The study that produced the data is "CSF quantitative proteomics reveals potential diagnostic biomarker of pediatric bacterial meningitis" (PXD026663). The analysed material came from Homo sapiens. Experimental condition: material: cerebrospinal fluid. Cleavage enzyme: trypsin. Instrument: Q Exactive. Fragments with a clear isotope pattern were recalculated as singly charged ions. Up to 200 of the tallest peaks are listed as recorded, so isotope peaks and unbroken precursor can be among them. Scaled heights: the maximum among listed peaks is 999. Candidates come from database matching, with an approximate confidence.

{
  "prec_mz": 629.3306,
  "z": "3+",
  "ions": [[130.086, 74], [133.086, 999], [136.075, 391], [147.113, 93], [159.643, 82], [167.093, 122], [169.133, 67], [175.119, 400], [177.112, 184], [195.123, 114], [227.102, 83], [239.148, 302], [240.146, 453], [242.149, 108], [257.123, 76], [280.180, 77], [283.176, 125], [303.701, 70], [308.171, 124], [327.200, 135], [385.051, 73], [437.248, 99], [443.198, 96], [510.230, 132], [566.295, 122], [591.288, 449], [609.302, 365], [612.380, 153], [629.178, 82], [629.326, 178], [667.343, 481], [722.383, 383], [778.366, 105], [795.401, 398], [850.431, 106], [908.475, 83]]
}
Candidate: (cam)-HLDSVLQQLQTEVYR, 50% / H(cam)LDSVLQQLQTEVYR, 20%
Measured neutral mass: 1884.970 Da
Peak annotations, assuming the first: Y immonium = 136.075; a1 = 167.093; y1 = 175.119; int LQ = 242.149; int QQ = 257.123; a2 = 280.180; b2 = 308.171; y3 = 437.248; b4 = 510.230; y4 = 566.295; b5-H2O = 591.288; b5 = 609.302; p^3 = 629.326; y5 = 667.343; b6 = 722.383; y6-NH3 = 778.366; y6 = 795.401; b7 = 850.431; y7 = 908.475